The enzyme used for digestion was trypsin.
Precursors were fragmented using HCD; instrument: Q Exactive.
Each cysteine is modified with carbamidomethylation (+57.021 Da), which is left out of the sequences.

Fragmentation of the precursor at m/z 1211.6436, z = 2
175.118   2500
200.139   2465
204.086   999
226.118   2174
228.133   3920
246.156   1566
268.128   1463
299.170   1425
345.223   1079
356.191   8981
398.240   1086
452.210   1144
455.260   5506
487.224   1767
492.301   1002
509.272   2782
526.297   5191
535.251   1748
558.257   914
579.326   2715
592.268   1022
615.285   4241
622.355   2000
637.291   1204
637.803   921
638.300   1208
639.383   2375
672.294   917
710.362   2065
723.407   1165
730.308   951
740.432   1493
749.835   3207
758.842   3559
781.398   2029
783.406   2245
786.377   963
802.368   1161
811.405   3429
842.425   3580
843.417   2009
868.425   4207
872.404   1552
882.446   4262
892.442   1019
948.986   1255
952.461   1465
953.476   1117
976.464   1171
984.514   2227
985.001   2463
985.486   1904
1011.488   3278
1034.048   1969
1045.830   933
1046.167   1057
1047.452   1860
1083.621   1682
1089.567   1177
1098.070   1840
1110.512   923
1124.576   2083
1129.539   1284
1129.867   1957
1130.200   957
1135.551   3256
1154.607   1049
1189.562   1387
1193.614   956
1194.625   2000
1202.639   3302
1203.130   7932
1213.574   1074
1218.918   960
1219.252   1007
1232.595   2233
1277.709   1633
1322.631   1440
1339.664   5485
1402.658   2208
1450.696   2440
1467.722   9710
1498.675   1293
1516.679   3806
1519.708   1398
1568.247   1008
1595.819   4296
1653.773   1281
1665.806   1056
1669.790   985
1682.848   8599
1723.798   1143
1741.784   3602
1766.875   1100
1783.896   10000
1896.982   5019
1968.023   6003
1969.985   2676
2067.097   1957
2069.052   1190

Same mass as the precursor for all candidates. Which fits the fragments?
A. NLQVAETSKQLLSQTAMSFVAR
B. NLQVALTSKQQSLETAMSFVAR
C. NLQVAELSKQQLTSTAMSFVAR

Answer: B, NLQVALTSKQQSLETAMSFVAR.

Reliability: 0.99
What each peak is: y1 = 175.118, a2 = 200.139, b2 = 228.133, y2 = 246.156, internal QVA = 299.170, y3 = 345.223, b3 = 356.191, b4 = 455.260, b5-NH3 = 509.272, b5 = 526.297, y5 = 579.326, b6-NH3 = 622.355, b6 = 639.383, y6 = 710.362, b7-NH3 = 723.407, b7 = 740.432, y7 = 781.398, y8 = 882.446, y16++ = 892.442, y17++ = 948.986, y18++ = 984.514, y9 = 1011.488, y19++ = 1034.048, b10 = 1083.621, y20-NH3++ = 1089.567, y20++ = 1098.070, y10 = 1124.576, y21++ = 1154.607, parent-H2O++ = 1202.639, parent-NH3++ = 1203.130, y12-NH3 = 1322.631, y12 = 1339.664, y13-NH3 = 1450.696, y13 = 1467.722, y14 = 1595.819, y15-NH3 = 1665.806, y15 = 1682.848, y16-NH3 = 1766.875, y16 = 1783.896, y17 = 1896.982, y18 = 1968.023, y19 = 2067.097